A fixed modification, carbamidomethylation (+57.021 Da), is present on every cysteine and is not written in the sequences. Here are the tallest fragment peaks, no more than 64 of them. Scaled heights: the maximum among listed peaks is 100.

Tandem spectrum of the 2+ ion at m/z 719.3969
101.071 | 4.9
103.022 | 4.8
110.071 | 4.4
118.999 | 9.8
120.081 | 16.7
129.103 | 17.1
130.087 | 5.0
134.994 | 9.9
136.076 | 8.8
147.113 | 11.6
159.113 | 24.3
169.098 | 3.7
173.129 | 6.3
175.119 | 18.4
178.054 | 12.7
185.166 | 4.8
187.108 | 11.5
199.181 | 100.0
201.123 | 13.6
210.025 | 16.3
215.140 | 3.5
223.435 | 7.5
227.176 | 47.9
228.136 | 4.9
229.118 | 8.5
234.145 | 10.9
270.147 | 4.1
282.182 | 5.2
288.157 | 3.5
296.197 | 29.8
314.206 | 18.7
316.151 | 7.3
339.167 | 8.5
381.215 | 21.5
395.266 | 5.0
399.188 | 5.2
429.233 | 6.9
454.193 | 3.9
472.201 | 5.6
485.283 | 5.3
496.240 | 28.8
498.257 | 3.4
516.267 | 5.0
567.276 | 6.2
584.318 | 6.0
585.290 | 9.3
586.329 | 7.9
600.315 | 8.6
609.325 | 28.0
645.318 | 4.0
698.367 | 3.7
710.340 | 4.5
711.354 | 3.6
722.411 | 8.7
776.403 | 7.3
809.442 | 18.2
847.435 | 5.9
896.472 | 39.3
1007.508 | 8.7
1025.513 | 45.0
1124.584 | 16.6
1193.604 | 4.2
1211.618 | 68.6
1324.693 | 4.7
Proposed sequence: ILSVESSIIDFSK
Confidence: secure
Modified residues: none
Molecular formula: C65H108N14O22
Error: +2.1 ppm
Intensity explained: 75%
Bonds covered: 12 of 12
Protein's organism: Saccharomyces cerevisiae
Order not fixed by the main ion series: none
Peak labels:
m/z 120.081: imm(F)
m/z 129.103: y1-H2O
m/z 130.087: y1-NH3
m/z 147.113: y1
m/z 159.113: int SV-CO
m/z 169.098: int SV-H2O
m/z 173.129: int LS-CO
m/z 187.108: int SV
m/z 199.181: a2
m/z 201.123: int LS
m/z 227.176: b2
m/z 229.118: int VE
m/z 234.145: y2
m/z 270.147: int SSI-H2O
m/z 288.157: int SSI
m/z 296.197: b3-H2O
m/z 314.206: b3
m/z 316.151: int SVE
m/z 381.215: y3
m/z 395.266: b4-H2O
m/z 429.233: int LSVE
m/z 496.240: y4
m/z 609.325: y5
m/z 698.367: b7-H2O
m/z 722.411: y6
m/z 809.442: y7
m/z 896.472: y8
m/z 1007.508: y9-H2O
m/z 1025.513: y9
m/z 1124.584: y10
m/z 1193.604: y11-H2O
m/z 1211.618: y11
m/z 1324.693: y12

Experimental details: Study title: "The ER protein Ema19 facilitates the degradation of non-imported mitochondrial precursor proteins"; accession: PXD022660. Species in the dataset: Chlamydomonas reinhardtii and Saccharomyces cerevisiae. Experimental condition: material: cell lysate; medium: full medium with 2% glucose; extract: GFP-Trap co-immunoprecipitation, on-bead tryptic digest. The protein sample was treated with trypsin for digestion. Instrument: Q Exactive HF. Multiply charged fragments may be listed at their singly charged m/z, since the data were charge-deconvoluted.